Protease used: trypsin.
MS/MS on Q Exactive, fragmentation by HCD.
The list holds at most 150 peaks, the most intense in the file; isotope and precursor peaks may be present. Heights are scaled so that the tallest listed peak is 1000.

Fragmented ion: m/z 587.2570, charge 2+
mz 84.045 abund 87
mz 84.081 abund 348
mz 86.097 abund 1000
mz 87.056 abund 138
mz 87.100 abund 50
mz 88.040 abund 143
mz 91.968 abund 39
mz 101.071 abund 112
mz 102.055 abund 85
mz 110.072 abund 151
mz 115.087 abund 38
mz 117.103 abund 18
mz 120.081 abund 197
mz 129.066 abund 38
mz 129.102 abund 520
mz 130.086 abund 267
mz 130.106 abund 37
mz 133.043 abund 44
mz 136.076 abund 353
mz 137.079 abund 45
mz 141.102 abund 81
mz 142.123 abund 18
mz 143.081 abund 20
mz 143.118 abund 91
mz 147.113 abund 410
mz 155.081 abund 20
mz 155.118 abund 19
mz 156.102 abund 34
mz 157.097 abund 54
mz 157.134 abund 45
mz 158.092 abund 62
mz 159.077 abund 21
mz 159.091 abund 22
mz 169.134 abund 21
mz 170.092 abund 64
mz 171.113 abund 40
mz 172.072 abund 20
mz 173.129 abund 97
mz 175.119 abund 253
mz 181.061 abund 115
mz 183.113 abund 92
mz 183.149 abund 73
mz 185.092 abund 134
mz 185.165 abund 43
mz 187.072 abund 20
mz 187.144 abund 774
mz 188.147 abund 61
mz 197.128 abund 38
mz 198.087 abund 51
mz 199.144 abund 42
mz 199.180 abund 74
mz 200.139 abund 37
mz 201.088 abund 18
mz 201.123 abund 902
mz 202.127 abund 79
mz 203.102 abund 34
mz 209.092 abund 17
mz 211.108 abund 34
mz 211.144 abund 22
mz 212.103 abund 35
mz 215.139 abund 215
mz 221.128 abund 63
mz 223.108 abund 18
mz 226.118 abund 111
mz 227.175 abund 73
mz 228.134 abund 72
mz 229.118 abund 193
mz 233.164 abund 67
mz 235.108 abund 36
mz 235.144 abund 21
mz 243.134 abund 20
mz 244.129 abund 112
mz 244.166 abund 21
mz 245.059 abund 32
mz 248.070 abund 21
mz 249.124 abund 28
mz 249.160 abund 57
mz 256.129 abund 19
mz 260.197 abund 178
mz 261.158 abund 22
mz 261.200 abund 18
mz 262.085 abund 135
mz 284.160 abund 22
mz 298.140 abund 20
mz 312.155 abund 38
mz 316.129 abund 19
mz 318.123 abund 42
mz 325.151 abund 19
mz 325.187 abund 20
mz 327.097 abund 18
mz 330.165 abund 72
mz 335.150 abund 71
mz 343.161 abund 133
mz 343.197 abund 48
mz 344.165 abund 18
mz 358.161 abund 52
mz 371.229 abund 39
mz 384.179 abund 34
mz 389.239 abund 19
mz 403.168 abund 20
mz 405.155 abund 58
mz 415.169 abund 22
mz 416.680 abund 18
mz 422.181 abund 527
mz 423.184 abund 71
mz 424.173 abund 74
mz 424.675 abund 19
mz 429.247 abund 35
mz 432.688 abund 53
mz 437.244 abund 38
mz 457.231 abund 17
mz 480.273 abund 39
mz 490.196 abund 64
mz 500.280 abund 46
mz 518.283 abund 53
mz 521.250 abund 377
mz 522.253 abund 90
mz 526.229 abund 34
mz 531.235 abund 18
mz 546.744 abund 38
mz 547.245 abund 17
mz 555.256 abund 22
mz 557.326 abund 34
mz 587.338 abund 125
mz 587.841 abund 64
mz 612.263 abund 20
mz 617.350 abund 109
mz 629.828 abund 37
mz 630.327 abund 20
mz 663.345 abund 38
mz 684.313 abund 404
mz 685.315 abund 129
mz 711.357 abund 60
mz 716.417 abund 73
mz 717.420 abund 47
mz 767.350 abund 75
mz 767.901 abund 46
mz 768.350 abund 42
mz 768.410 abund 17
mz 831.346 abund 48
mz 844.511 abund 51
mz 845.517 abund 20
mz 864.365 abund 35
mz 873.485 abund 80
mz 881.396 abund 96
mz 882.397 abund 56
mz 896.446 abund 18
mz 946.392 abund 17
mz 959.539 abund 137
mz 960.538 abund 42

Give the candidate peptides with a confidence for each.
DLNM[+15.9949]YVSC[+57.0215]R
Certainty: almost certain

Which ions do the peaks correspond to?
mz,ion
86.10,imm. L/I
87.06,imm. N
87.10,imm. L/I+i
88.04,a1
133.04,imm. C(cam)
136.08,imm. Y
137.08,imm. Y+i
158.09,y1-NH3
175.12,y1
201.12,a2
202.13,a2+i
211.11,b2-H2O
229.12,b2
318.12,y2-NH3
325.15,b3-H2O
335.15,y2
343.16,b3
344.17,b3+i
405.16,y3-NH3
422.18,y3
423.18,y3+i
490.20,b4
521.25,y4
522.25,y4+i
555.26,precursor-CH4SO^2
684.31,y5
685.32,y5+i
767.35,y6-CH4SO
768.35,y6-CH4SO+i
831.35,y6
881.40,y7-CH4SO
882.40,y7-CH4SO+i

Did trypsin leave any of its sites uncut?
No.

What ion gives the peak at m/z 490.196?
Ion b4 is the peak at m/z 490.196: the first 4 residues (DLNM), charge 1+.

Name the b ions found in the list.
b2, b3 and b4.

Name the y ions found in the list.
y1, y2, y3, y4, y5 and y6.